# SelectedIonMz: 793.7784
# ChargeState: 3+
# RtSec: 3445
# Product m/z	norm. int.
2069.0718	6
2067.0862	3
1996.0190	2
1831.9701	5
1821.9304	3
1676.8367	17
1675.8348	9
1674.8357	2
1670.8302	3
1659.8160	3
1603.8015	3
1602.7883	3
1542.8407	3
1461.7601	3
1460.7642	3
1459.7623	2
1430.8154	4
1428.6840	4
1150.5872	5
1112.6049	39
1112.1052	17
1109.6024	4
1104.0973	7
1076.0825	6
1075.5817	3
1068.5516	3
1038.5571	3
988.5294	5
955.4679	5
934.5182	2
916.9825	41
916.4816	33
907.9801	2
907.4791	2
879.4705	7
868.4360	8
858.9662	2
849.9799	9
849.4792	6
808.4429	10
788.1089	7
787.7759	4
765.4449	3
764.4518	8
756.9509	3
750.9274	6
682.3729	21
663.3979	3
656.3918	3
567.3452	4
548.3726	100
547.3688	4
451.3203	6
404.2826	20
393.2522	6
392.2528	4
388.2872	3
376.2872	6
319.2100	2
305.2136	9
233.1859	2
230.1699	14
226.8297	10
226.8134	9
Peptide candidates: {"(tmtpro)-VYDGESLK(tmtpro)DTDPK(tmtpro)": "99%"}
PTMs: a TMTpro tag on the N-terminus, a TMTpro tag on K8 and a TMTpro tag on K13; Explained intensity: 60%; Bond coverage: 11 of 12; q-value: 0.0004; Precursor neutral mass: 2378.313 Da; Residues whose order the peaks leave open: G4-E5
Labelled peaks: 305.2136 cleaved tag, 376.2872 a1, 404.2826 b1, 451.3203 y1, 548.3726 y2, 567.3452 b2, 656.3918 y6++, 663.3979 y3, 682.3729 b3, 750.9274 b8++, 764.4518 y4, 787.7759 parent-H2O+++, 788.1089 parent-NH3+++, 808.4429 b9++, 849.4792 y10++, 849.9799 y10++ 13C, 858.9662 b10++, 868.4360 b5, 879.4705 y5, 907.4791 b11-H2O++, 907.9801 b11-H2O++ 13C, 916.4816 b11++, 916.9825 b11++ 13C, 955.4679 b6, 988.5294 y12++, 1068.5516 b7, 1831.9701 b11

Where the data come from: For digestion, trypsin was used. Acquisition instrument: Orbitrap Fusion Lumos.